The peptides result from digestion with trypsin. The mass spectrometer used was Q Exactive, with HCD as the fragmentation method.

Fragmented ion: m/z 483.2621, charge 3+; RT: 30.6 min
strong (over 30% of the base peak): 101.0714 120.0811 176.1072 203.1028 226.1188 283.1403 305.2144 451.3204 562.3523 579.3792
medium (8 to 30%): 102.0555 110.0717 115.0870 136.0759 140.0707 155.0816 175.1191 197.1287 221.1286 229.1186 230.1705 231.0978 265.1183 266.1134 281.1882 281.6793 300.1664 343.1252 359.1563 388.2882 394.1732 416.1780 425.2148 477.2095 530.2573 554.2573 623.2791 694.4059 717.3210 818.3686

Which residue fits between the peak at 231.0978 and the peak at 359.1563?
gap=128.0585; residue=glutamine (Q); residue mass=128.0586

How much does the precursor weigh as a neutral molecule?
1446.764 Da [(m/z − 1.00728) × 3].

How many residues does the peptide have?
A total of 10 residues.

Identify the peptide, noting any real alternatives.
TEQGPQIDQK(+304.21)
How sure: 99%

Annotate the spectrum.
451.3204 (y1), 579.3792 (y2), 694.4059 (y3), 231.0978 (b2), 359.1563 (b3), 416.1780 (b4), 562.3523 (y2-NH3), 281.6793 (y2-NH3 2+), 623.2791 (b6-H2O), 203.1028 (a2), 283.1403 (QGP internal), 101.0714 (immonium Q), 102.0555 (immonium E), 305.2144 (whole tag)

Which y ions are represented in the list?
y1, y2 and y3.

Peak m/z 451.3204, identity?
m/z 451.3204 is y1: the last residue (K), charge 1+.

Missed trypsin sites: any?
No, none.